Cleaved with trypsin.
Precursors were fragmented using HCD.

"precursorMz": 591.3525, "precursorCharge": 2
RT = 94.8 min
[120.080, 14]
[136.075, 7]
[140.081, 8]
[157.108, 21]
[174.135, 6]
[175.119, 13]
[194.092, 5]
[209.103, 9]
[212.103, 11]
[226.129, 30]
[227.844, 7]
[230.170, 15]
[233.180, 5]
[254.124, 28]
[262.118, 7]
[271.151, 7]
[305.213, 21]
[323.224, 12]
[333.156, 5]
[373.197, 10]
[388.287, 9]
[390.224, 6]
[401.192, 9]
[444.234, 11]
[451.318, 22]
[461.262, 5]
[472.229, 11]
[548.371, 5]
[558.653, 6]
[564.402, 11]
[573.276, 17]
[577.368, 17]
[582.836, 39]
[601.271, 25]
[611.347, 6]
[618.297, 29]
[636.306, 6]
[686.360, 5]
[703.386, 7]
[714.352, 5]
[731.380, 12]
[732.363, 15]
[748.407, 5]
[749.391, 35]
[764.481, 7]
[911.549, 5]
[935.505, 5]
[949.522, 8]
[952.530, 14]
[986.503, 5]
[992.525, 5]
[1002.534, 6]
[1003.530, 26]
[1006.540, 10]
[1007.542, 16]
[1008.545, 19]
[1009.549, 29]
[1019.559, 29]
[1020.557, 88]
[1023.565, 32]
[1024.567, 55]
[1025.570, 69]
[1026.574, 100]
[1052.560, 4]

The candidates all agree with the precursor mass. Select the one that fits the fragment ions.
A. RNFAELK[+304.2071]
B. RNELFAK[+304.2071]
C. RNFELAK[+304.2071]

Choice A, RNFAELK[+304.2071]. The counts of b and y ions that match are 7 for A, 4 for B and 5 for C.

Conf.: 95%
Fragment annotation:
| m/z | ion |
|---|---|
| 582.836 | precursor-NH3++ |
| 618.297 | b5 |
| 254.124 | b2-NH3 |
| 601.271 | b5-NH3 |
| 451.318 | y1 |
| 305.213 | tag ion |
| 120.080 | imm(F) |
| 731.380 | b6 |
| 472.229 | b4-NH3 |
| 564.402 | y2 |
| 401.192 | b3-NH3 |
| 703.386 | a6 |
| 271.151 | b2 |
| 764.481 | y4 |
| 390.224 | a3 |
| 714.352 | b6-NH3 |
| 911.549 | y5 |
| 333.156 | internal-NFA |